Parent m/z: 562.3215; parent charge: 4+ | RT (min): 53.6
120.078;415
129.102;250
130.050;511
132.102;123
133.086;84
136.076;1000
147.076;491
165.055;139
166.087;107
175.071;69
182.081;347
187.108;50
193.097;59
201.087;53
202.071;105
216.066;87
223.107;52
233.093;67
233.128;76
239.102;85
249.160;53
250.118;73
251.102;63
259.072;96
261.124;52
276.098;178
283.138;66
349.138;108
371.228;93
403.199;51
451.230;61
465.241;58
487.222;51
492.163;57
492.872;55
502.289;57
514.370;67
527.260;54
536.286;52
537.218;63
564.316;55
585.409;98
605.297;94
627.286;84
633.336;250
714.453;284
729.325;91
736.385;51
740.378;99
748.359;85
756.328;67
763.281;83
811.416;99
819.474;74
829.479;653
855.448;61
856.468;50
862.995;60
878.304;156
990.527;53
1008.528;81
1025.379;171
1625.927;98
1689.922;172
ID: YPSEKSLVKLHKQVIYSVQ
Confidence: tentative
Precursor neutral mass: 2245.257 Da
Marked peaks:
120.078;415 <unknown>
129.102;250 <unknown>
130.050;511 <y1-17>
132.102;123 <unknown>
133.086;84 <unknown>
136.076;1000 <imm Y>
147.076;491 <y1>
165.055;139 <unknown>
166.087;107 <unknown>
175.071;69 <unknown>
182.081;347 <unknown>
187.108;50 <unknown>
193.097;59 <unknown>
201.087;53 <unknown>
202.071;105 <unknown>
216.066;87 <unknown>
223.107;52 <unknown>
233.093;67 <unknown>
233.128;76 <a2>
239.102;85 <unknown>
249.160;53 <unknown>
250.118;73 <unknown>
251.102;63 <unknown>
259.072;96 <unknown>
261.124;52 <b2>
276.098;178 <unknown>
283.138;66 <unknown>
349.138;108 <unknown>
371.228;93 <unknown>
403.199;51 <unknown>
451.230;61 <unknown>
465.241;58 <unknown>
487.222;51 <unknown>
492.163;57 <unknown>
492.872;55 <unknown>
502.289;57 <unknown>
514.370;67 <unknown>
527.260;54 <unknown>
536.286;52 <unknown>
537.218;63 <unknown>
564.316;55 <b10-18^2>
585.409;98 <unknown>
605.297;94 <b5>
627.286;84 <unknown>
633.336;250 <b11-17^2>
714.453;284 <unknown>
729.325;91 <unknown>
736.385;51 <unknown>
740.378;99 <unknown>
748.359;85 <unknown>
756.328;67 <unknown>
763.281;83 <unknown>
811.416;99 <unknown>
819.474;74 <b14^2>
829.479;653 <unknown>
855.448;61 <unknown>
856.468;50 <unknown>
862.995;60 <unknown>
878.304;156 <unknown>
990.527;53 <unknown>
1008.528;81 <unknown>
1025.379;171 <unknown>
1625.927;98 <unknown>
1689.922;172 <unknown>

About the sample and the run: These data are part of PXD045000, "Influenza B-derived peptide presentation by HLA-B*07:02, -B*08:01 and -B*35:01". Sample origin: Homo sapiens. Recorded for this sample: strain: C1R.B*35:01; material: B-lymphoblastoid cells; genotype: transfected with HLA-B*35:01; treatment: uninfected; extract: HLA class I peptides immunopurified with W6/32 antibody; fraction: pool 9. The peptides were measured without protease digestion. Instrument | Q Exactive.